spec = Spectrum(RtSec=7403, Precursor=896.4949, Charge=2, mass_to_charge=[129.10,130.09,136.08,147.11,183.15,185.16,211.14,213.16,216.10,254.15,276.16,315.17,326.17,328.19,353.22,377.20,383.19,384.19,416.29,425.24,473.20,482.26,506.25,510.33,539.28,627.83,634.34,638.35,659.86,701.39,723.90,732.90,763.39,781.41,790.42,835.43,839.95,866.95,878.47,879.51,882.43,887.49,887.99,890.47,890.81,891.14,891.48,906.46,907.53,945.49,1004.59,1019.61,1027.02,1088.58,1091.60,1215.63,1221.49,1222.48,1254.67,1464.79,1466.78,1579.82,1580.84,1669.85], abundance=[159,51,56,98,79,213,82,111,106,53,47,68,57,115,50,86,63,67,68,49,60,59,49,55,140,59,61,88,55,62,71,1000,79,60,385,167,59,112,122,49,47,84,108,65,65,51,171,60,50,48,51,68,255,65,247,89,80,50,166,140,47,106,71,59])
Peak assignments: {"732.90": "y12^2", "790.42": "y13^2", "1091.60": "y9", "185.16": "a2", "891.48": "y7", "1254.67": "y10", "129.10": "y1-H2O", "1464.79": "y12", "328.19": "b3", "213.16": "b2", "887.99": "prec-NH3^2", "1579.82": "y13", "147.11": "y1", "377.20": "y3", "887.49": "prec-H2O^2", "211.14": "int. PL", "763.39": "y6", "183.15": "int. PL-CO", "723.90": "y12-H2O^2", "701.39": "b6", "634.34": "y5", "781.41": "y13-H2O^2", "839.95": "y14^2", "627.83": "y10^2", "326.17": "int. DPL", "136.08": "immonium Y", "130.09": "y1-NH3", "506.25": "y4", "425.24": "b4", "276.16": "y2"}
Sequences that fit:
1. LVDPLYSIKEKETEK [99%]
Modifications: none; Calculated mass: 1790.9666 Da; Mass error: +4.8 ppm; Cleavages seen: 13 of 14; From protein: Glucosamine-6-phosphate deaminase 1 (GNPDA1, P46926); Taxon: Homo sapiens; Neutral mass: 1790.975 Da

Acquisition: Species: Homo sapiens. Sample conditions: strain: HCC1937; material: cells; extract: HLA class I bound peptides (immunoprecipitation); method: Q Exactive. Spectra were acquired by HCD fragmentation.